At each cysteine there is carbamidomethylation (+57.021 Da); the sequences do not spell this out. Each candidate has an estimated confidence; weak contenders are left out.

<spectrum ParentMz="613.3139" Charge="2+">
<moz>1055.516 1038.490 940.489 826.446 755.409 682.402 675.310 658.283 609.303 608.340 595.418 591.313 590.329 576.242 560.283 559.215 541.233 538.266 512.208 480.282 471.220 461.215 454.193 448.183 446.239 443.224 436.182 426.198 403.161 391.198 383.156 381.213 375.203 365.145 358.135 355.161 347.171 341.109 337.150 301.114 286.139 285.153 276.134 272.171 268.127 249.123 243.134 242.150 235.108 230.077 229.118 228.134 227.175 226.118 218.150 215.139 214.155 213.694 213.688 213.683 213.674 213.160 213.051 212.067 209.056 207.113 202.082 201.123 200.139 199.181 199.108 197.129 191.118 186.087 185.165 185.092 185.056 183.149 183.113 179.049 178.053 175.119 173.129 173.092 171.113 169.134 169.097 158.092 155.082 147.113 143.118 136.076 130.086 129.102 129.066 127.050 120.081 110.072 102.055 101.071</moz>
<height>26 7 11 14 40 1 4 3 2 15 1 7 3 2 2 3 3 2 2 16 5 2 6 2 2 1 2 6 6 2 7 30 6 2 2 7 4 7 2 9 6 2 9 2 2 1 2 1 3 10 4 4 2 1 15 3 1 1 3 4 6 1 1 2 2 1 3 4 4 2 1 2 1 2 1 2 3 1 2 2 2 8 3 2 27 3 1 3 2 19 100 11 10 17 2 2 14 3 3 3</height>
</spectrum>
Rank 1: GIDNAFQVYAK
Estimated probability: 0.99
Calculated monoisotopic mass: 1224.6139 Da; Error: -0.5 ppm; Intensity explained: 77%; Precursor neutral mass: 1224.613 Da; Order taken from the database: G1-I2
Labelled peaks:
- a2, 143.118
- y6, 755.409
- y3, 381.213
- b2, 171.113
- y9, 1055.516
- y1, 147.113
- y1-H2O, 129.102
- y4, 480.282
- y2, 218.150
- y5, 608.340
- y7, 826.446
- immonium F, 120.081
- y8, 940.489
- immonium Y, 136.076
- internal-DN, 230.077
- y1-NH3, 130.086
- internal-FQ, 276.134
- internal-DNA, 301.114
- y9-NH3, 1038.490
- y5-NH3, 591.313
- b4-NH3, 383.156
- b3, 286.139
- b5-NH3, 454.193
- internal-FQV, 375.203
- b5, 471.220
- internal-QV, 228.134
- y2-NH3, 201.123
- internal-AFQ, 347.171
- internal-ID, 229.118
- y2-H2O, 200.139
- immonium Q, 101.071
- internal-DN-CO, 202.082
- internal-NA-CO, 158.092
- internal-YA, 235.108
- internal-DNAF, 448.183
- internal-AFQV, 446.239
- b3-H2O, 268.127
- internal-QVY, 391.198
- internal-NA, 186.087
- internal-FQVY, 538.266
- internal-NAFQ, 461.215
- a5, 443.224
- internal-YA-CO, 207.113

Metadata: The analysed material came from Nicotiana benthamiana. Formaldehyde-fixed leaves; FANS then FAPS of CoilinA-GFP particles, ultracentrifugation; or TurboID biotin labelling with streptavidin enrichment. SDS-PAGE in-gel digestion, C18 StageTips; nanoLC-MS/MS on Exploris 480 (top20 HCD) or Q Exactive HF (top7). The protease here was trypsin. Note that fragments of known charge are reported as if singly charged.